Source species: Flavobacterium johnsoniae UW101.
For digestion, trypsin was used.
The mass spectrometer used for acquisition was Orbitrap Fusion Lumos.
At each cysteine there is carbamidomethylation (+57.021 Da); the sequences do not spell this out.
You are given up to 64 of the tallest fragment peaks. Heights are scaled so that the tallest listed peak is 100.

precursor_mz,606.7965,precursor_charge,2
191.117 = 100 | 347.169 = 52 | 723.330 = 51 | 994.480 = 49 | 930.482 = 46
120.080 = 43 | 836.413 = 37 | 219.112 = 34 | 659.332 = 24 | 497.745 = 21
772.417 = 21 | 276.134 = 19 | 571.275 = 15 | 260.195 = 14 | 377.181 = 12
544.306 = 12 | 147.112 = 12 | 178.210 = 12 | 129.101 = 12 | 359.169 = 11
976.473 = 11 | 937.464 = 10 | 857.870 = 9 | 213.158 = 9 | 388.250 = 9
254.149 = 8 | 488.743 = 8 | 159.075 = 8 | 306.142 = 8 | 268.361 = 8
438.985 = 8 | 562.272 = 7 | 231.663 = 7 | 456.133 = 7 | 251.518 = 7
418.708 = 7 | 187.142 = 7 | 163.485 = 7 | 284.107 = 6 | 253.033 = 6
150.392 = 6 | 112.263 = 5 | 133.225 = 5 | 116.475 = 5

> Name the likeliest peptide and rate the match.
1. AFGTIDGEM[Oxidation]KK | very high, 99%

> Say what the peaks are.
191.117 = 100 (a2) | 347.169 = 52 (none) | 723.330 = 51 (y6) | 994.480 = 49 (y9) | 930.482 = 46 (y9-CH4SO)
120.080 = 43 (Imm-F) | 836.413 = 37 (y7) | 219.112 = 34 (b2) | 659.332 = 24 (y6-CH4SO) | 497.745 = 21 (y9(2+))
772.417 = 21 (y7-CH4SO) | 276.134 = 19 (b3) | 571.275 = 15 (y10(2+)) | 260.195 = 14 (none) | 377.181 = 12 (b4)
544.306 = 12 (y5-CH4SO) | 147.112 = 12 (y1) | 178.210 = 12 (none) | 129.101 = 12 (y1-H2O) | 359.169 = 11 (b4-H2O)
976.473 = 11 (y9-H2O) | 937.464 = 10 (y8) | 857.870 = 9 (none) | 213.158 = 9 (none) | 388.250 = 9 (none)
254.149 = 8 (none) | 488.743 = 8 (y9-H2O(2+)) | 159.075 = 8 (internal-GT) | 306.142 = 8 (internal-FGT) | 268.361 = 8 (none)
438.985 = 8 (none) | 562.272 = 7 (y10-H2O(2+)) | 231.663 = 7 (none) | 456.133 = 7 (none) | 251.518 = 7 (none)
418.708 = 7 (y7(2+)) | 187.142 = 7 (none) | 163.485 = 7 (none) | 284.107 = 6 (none) | 253.033 = 6 (none)
150.392 = 6 (none) | 112.263 = 5 (none) | 133.225 = 5 (none) | 116.475 = 5 (none)